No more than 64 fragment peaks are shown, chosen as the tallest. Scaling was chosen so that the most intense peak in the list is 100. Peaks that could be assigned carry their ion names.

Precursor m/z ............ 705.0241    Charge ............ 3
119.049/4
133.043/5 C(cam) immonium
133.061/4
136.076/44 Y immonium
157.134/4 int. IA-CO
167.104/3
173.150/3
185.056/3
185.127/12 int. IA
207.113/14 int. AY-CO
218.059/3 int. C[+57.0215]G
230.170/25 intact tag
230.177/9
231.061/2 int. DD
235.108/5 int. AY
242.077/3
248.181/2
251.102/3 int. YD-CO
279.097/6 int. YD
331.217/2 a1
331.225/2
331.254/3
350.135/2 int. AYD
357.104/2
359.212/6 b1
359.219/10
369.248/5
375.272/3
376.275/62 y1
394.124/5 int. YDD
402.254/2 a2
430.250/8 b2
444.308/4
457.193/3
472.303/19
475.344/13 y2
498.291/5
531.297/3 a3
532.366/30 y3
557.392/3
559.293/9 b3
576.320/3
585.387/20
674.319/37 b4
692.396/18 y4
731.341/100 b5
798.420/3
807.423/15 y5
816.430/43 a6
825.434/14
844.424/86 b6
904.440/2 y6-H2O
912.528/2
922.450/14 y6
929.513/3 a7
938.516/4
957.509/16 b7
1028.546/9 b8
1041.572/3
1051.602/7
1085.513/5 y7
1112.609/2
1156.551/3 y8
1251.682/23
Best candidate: [+229.1629]-EAEDGIIAYDDC[+57.0215]GVK[+229.1629]
P(correct): 99%
Also possible: none
Modifications: a TMT 6/10/11-plex tag on the N-terminus, carbamidomethylation on C12 and a TMT 6/10/11-plex tag on K15
Explained intensity: 78%
Bonds covered: 14 of 14
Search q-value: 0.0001
Protein match: Cold shock domain-containing protein E1 (CSDE1, O75534)
Protein positions: 453-467
Order not shown by the fragments: none

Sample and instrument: Species: Homo sapiens. Sample details: run type: fraction series; material: cells; fraction: 1. Proteolytic enzyme: trypsin. Acquired on Q Exactive HF with HCD.